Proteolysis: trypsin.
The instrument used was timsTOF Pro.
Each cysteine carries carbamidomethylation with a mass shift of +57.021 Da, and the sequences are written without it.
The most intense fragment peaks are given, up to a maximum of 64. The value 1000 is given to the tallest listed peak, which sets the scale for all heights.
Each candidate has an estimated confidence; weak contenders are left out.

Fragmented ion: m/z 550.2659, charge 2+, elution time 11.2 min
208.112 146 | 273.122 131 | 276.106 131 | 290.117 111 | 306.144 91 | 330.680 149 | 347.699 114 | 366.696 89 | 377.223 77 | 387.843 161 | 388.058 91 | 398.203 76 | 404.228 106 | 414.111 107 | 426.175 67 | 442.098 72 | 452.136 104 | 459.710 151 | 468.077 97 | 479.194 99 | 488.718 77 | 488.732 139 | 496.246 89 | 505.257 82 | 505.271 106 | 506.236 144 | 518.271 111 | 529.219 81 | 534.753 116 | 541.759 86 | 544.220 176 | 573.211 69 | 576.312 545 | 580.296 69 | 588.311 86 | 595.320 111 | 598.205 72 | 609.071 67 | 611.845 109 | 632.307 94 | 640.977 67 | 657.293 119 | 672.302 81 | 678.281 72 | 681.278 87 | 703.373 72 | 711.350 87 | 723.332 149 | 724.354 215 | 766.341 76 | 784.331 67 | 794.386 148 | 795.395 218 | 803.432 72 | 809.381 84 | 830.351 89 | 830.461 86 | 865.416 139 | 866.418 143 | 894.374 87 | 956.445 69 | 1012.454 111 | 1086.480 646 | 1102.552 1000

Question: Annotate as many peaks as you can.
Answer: 306.14: b_3; 404.23: y_4; 505.27: y_5; 506.24: y_10-NH3²⁺; 541.76: prec-NH3²⁺; 576.31: y_6; 678.28: b_7-H2O; 723.33: y_7; 794.39: y_8; 865.42: y_9; 866.42: y_9 M+1

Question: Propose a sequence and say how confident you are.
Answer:
#1 AYAAM[Oxidation]ATSAAR - 99%

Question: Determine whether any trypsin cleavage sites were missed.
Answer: None.

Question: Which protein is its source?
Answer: Dihydroxy-acid dehydratase (ilvD, Q57FS2), residues 593 to 603.

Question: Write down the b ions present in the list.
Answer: b3.